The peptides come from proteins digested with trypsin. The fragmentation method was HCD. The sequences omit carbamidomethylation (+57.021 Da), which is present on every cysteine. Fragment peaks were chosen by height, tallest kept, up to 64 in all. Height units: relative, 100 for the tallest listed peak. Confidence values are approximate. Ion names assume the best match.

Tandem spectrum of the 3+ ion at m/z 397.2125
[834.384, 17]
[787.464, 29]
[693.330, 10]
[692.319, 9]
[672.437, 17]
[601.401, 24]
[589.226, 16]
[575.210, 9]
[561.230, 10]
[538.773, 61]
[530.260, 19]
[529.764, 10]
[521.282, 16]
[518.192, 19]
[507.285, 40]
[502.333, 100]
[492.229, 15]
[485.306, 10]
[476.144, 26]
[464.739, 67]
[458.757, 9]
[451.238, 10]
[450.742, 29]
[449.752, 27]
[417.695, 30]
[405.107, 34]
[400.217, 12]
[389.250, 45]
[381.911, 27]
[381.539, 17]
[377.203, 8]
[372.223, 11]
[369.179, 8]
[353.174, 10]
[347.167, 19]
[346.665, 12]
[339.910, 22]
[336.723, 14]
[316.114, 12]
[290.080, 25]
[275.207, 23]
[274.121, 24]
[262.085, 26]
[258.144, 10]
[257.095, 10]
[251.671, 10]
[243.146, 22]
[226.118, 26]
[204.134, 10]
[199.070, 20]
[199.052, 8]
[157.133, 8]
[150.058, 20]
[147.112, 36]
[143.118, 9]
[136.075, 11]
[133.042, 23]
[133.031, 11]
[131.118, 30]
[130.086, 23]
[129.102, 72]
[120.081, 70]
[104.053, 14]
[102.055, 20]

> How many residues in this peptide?
10 residues long.

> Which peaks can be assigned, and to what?
y4 502.333, y1-H2O 129.102, y9 2+ 538.773, y3 389.250, y1 147.112, internal-CED 405.107, y7 787.464, y8-H2O 2+ 449.752, internal-CEDA 476.144, b2 274.121, y5 601.401, y1-NH3 130.086, imm. C(cam) 133.042, y2 275.207, imm. E 102.055, b4 518.192, y9-NH3 2+ 530.260, y6 672.437, b5 589.226, y6 2+ 336.723, internal-EDA 316.114, y3-NH3 372.223, y4 2+ 251.671, a5 561.230, y9-H2O 2+ 529.764, y4-NH3 485.306, y8 2+ 458.757

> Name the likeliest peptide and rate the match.
LCEDAVLNKK
Certainty: secure
Other possibilities: none

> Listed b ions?
b2, b4 and b5.

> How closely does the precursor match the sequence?
The calculated value is m/z 397.2130, and the resulting error is -1.3 ppm.